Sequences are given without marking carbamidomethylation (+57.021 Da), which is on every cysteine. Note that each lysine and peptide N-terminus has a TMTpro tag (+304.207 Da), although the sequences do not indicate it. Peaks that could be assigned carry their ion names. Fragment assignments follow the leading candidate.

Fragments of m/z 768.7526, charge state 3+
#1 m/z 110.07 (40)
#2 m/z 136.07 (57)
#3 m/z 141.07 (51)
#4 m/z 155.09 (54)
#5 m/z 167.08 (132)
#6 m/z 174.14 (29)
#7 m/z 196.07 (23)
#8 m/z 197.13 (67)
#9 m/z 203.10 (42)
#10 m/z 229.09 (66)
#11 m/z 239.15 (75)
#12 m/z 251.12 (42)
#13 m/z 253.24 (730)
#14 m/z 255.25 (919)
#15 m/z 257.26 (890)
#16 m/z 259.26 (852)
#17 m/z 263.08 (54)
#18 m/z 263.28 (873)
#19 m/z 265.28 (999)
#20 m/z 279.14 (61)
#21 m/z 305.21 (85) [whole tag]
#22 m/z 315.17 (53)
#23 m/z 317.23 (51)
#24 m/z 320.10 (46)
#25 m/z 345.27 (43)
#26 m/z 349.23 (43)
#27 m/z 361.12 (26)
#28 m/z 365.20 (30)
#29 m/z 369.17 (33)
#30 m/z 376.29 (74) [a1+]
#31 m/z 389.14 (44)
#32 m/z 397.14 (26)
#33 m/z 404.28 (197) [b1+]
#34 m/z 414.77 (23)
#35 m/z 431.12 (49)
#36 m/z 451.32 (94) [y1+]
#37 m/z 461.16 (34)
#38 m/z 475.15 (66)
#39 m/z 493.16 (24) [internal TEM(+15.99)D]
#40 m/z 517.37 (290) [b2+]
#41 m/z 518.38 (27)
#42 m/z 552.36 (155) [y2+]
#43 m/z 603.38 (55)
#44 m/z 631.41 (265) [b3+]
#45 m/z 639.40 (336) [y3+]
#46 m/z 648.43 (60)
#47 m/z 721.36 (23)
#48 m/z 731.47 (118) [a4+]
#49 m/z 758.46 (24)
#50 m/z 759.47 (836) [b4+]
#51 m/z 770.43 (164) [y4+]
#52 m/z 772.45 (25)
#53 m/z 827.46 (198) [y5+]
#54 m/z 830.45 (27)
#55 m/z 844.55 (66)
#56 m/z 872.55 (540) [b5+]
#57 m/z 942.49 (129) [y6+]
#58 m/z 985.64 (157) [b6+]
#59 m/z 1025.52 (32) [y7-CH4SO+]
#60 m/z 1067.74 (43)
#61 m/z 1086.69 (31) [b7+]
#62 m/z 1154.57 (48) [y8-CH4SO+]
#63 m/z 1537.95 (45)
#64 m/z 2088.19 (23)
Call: VINQILTEM(+15.99)DGMSTK (confident)
Elemental formula: C86[13C]14H172N20[15N]4O32S2
Calculated mass: 2303.2362 Da
Matched intensity: 35%
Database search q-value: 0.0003

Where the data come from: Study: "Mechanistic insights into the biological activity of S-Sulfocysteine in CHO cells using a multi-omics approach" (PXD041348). The specimen is from Cricetulus griseus. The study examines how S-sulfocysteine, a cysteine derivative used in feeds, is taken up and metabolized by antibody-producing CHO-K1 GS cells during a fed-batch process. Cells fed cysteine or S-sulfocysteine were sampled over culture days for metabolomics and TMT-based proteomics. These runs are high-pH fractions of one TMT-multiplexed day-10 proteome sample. The sample: run type: fraction series; strain: CHO-K1 GS; material: cells; extract: tryptic peptides, high pH reversed-phase fraction; fraction: fraction 3. Digestion protease: trypsin. The mass spectrometer used for acquisition was timsTOF Pro.